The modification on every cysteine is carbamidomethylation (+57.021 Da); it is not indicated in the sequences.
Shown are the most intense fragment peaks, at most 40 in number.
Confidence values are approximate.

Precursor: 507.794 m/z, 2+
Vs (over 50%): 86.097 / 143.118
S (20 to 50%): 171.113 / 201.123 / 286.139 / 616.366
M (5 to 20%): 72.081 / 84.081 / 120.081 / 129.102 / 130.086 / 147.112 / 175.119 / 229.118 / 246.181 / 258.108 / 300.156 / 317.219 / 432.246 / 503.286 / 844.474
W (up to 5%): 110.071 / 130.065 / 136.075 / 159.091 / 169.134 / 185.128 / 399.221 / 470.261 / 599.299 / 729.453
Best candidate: GLN[Deamidated]ILADAVK
ID confidence: 0.99
Modified residues: deamidation on N3; Calculated monoisotopic mass: 1013.5757 Da; Share of listed intensity explained: 93%; Bond coverage: 8 of 9; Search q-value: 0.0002; Neutral mass: 1013.573 Da; Residues whose order the peaks leave open: G1-L2
Peak assignments: Imm-V (72.081), Imm-K-NH3 (84.081), Imm-L/I (86.097), y1-H2O+ (129.102), y1-NH3+ (130.086), a2+ (143.118), y1+ (147.112), b2+ (171.113), int(LA) (185.128), int(LN[Deamidated]-CO) (201.123), int(LN[Deamidated]) (229.118), y2+ (246.181), int(ADA) (258.108), b3+ (286.139), int(LAD) (300.156), y3+ (317.219), b4+ (399.221), y4+ (432.246), y5+ (503.286), y6+ (616.366), y7+ (729.453), y8+ (844.474)

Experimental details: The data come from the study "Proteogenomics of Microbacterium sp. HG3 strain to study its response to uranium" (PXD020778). The sample comes from Microbacterium sp. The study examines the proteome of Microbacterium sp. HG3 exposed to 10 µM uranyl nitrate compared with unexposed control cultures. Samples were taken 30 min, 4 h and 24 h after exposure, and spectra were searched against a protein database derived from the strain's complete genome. Experimental condition: strain: HG3. Protease for the digest: trypsin. The experiment used Q Exactive HF as its mass spectrometer.